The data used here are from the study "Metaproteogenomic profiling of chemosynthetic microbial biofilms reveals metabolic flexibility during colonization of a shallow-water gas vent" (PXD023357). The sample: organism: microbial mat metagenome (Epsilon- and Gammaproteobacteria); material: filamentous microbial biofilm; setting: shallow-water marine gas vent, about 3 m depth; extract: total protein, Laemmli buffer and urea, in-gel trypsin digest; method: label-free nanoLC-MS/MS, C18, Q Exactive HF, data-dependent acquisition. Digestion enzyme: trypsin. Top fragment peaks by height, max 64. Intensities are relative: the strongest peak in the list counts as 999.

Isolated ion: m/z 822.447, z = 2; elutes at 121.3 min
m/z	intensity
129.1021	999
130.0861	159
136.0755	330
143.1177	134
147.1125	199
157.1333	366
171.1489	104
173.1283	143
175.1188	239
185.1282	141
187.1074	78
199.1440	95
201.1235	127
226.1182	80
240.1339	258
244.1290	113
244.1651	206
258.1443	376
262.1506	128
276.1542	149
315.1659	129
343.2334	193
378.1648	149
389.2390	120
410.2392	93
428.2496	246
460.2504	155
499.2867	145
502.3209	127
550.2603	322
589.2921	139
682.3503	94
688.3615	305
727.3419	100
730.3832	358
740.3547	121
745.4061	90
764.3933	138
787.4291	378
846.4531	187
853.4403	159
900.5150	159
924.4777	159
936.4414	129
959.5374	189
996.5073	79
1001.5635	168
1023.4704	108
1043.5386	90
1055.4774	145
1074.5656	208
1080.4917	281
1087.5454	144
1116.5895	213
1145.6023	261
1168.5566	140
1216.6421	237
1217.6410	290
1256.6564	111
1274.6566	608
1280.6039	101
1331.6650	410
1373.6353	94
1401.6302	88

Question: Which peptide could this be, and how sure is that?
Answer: ALKDAADLTNELLEK, 99%

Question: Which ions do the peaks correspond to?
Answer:
  129.1021 y(1)-H2O
  130.0861 y(1)-NH3
  147.1125 y(1)
  157.1333 a(2)
  185.1282 b(2)
  258.1443 y(2)-H2O
  276.1542 y(2)
  315.1659 KDA internal
  389.2390 y(3)
  410.2392 b(4)-H2O
  428.2496 b(4)
  499.2867 b(5)
  502.3209 y(4)
  730.3832 y(13)++
  745.4061 y(6)
  846.4531 y(7)
  959.5374 y(8)
  1074.5656 y(9)
  1145.6023 y(10)
  1216.6421 y(11)
  1217.6410 y(11) M+1
  1331.6650 y(12)

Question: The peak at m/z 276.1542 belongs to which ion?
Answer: That peak, m/z 276.1542, is y(2): the last 2 residues (EK), charge 1+.

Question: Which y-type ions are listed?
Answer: y1, y2, y3, y4, y6, y7, y8, y9, y10, y11, y12 and y13.

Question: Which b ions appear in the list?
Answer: b2, b4 and b5.

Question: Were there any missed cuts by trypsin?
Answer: Number missed: 1, directly after K3.